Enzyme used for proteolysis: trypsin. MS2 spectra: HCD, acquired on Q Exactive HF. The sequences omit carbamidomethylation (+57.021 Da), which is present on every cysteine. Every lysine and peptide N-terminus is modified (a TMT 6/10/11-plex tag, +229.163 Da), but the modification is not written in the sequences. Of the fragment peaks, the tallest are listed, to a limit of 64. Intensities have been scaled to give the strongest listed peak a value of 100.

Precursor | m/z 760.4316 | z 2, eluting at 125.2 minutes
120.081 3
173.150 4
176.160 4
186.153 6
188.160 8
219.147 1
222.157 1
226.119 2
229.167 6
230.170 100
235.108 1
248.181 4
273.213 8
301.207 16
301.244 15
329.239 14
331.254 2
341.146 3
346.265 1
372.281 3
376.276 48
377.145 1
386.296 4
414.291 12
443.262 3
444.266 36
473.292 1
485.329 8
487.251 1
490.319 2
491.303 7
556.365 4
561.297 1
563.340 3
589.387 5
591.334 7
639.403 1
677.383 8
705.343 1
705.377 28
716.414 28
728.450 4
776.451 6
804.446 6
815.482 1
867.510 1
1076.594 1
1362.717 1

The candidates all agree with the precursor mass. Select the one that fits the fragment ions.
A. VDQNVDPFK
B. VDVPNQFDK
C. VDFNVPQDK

Choice C, VDFNVPQDK. Matching the b and y ions to the spectrum gives 4 for A, 5 for B and 10 for C.

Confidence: 99%
Annotation: 376.28 y(1)+; 491.30 y(2)+; 716.41 y(4)+; 815.48 y(5)+; 1076.59 y(7)+; 329.24 b(1)+; 444.27 b(2)+; 591.33 b(3)+; 705.38 b(4)+; 804.45 b(5)+; 473.29 y(2)-H2O+; 301.24 a(1)+; 563.34 a(3)+; 677.38 a(4)+; 776.45 a(5)+; 226.12 int PQ; 341.15 int PQD; 377.15 int DFN; 120.08 Imm-F; 230.17 intact tag